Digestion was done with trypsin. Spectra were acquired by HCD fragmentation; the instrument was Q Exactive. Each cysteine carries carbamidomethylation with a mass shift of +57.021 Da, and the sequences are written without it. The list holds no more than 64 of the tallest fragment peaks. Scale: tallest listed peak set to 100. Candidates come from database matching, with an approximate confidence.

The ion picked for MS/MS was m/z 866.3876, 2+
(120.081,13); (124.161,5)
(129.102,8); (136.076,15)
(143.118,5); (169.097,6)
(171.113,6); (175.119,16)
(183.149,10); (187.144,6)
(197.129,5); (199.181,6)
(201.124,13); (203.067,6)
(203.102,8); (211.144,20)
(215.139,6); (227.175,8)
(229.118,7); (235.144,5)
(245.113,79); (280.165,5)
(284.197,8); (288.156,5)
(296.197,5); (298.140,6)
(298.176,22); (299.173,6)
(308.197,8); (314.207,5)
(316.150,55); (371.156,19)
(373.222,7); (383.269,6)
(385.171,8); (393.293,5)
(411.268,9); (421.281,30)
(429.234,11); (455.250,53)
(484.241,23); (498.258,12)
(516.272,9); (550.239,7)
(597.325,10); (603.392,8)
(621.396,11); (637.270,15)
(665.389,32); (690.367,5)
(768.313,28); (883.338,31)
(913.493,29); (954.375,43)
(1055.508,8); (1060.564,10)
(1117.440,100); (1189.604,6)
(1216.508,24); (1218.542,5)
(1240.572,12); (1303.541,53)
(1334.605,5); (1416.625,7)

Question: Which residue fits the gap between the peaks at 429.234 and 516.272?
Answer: gap=87.038; residue=serine (S); residue mass=87.032

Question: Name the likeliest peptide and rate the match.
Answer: SDLLSVYADMSNTCR
Estimated confidence: 99%

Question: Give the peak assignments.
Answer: 1117.440 y9 | 316.150 b3 | 1303.541 y11 | 954.375 y8 | 883.338 y7 | 768.313 y6 | 1216.508 y10 | 175.119 y1 | 637.270 y5 | 136.076 immonium Y | 201.124 internal LS | 498.258 b5-H2O | 429.234 b4 | 597.325 b6-H2O | 516.272 b5 | 227.175 internal LL | 550.239 y4 | 1416.625 y12 | 229.118 internal DL | 203.067 b2 | 199.181 internal LL-CO | 298.140 b3-H2O | 296.197 internal LLS-H2O | 314.207 internal LLS | 288.156 a3

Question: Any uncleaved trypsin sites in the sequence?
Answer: Count: 0.

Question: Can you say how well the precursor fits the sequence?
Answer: The calculated value is m/z 866.3875, and the resulting error is +0.2 ppm.

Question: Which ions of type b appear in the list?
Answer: b2, b3, b4 and b5.